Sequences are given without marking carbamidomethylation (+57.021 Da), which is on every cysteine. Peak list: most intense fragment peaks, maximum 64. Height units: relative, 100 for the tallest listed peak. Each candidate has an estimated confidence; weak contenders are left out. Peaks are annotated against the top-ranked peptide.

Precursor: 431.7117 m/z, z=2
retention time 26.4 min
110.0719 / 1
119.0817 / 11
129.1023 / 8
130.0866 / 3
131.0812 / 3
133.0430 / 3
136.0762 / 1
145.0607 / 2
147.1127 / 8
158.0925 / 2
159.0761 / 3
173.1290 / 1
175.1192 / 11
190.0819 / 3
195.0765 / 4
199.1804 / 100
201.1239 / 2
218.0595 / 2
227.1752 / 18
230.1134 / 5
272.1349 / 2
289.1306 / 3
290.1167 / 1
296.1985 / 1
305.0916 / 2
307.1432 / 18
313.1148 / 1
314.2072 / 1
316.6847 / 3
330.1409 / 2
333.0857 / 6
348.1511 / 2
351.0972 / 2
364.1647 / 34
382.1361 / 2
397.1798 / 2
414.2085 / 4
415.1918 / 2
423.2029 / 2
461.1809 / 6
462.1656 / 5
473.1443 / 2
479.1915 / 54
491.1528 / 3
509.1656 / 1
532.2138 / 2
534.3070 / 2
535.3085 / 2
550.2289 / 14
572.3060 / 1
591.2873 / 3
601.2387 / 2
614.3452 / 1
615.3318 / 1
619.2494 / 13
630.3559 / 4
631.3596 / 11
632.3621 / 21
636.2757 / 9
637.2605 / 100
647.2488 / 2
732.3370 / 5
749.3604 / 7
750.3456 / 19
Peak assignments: {"158.0925": "y1-NH3", "175.1192": "y1", "272.1349": "b2", "423.2029": "parent-NH3^2", "591.2873": "y5"}
Interpretation: RDPGFDR
Posterior probability: 60%

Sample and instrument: Taxon: Mus musculus. Sample details: genotype: wild type; material: kidney; extract: integral membrane fraction (carbonate-extracted); time: adult. Digestion protease: trypsin.